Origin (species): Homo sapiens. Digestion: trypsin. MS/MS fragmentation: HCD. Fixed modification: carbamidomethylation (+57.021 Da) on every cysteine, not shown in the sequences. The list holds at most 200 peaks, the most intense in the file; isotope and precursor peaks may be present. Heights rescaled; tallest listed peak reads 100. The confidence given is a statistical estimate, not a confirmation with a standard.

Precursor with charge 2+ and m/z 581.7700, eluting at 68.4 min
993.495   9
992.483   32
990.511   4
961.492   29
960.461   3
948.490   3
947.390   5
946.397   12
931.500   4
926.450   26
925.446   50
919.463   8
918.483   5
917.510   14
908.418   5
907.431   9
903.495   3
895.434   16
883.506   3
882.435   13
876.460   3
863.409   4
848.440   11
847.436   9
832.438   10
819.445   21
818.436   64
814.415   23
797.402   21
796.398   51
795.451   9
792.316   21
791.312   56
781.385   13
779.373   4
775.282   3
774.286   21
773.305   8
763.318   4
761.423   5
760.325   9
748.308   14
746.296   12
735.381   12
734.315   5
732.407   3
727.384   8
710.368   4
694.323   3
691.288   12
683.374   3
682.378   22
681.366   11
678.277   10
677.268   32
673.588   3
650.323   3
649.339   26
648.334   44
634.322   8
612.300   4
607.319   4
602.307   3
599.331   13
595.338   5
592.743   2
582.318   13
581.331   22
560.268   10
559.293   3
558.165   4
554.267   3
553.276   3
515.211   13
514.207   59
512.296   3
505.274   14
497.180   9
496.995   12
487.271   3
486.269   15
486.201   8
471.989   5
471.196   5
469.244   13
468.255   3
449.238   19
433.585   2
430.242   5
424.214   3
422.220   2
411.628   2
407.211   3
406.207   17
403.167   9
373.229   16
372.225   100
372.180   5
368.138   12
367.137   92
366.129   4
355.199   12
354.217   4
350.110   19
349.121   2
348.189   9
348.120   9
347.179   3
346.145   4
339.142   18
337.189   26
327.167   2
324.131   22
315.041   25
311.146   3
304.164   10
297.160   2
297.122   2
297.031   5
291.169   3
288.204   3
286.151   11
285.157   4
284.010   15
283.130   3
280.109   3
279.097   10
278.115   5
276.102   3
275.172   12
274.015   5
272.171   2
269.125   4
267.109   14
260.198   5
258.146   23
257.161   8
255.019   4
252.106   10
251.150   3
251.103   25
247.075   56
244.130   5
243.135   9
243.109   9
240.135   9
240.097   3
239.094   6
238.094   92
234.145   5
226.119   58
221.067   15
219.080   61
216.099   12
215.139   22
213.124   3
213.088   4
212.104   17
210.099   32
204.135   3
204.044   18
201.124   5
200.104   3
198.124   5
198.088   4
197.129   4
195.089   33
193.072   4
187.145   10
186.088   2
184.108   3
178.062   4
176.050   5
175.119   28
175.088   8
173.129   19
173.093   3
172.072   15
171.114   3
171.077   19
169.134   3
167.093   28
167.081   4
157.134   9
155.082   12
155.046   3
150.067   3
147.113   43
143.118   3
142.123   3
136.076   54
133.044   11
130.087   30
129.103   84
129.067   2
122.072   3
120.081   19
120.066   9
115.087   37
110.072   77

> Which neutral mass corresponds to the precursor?
Evaluating 2 × (m/z − 1.00728) gives 1161.525 Da.

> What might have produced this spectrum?
  (+43.01)-GHEFYNPQK (confidence 99%)

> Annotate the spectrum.
147.11: y1 +K, 275.17: y2 +Q, 372.23: y3 +P, 486.27: y4 +N, 796.40: y6 +FY, 925.45: y7 +E, 238.09: b2 +(+43.01)-GH, 367.14: b3 +E, 514.21: b4 +F, 677.27: b5 +Y, 339.14: b5(2+), 791.31: b6 +N, 129.10: y1-H2O, 130.09: y1-NH3, 257.16: y2-H2O, 258.15: y2-NH3, 354.22: y3-H2O, 355.20: y3-NH3, 468.26: y4-H2O, 469.24: y4-NH3, 779.37: y6-NH3, 907.43: y7-H2O, 908.42: y7-NH3, 773.31: b6-H2O, 774.29: b6-NH3, 210.10: a2, 763.32: a6, 184.11: int NP-CO, 198.12: int PQ-CO, 212.10: int NP, 226.12: int PQ, 267.11: int HE, 278.12: int YN, 110.07: immonium H, 120.08: immonium F, 136.08: immonium Y, 368.14: b3 13C, 373.23: y3 13C, 487.27: y4 13C, 515.21: b4 13C, 678.28: b5 13C, 792.32: b6 13C, 797.40: y6 13C, 926.45: y7 13C

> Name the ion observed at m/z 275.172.
That's y2 at m/z 275.172, in other words the last 2 residues (QK), charge 1+.

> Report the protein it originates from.
mRNA export factor RAE1 (RAE1, P78406), residues 341 to 349.

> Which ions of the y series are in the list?
y1, y2, y3, y4, y6 and y7.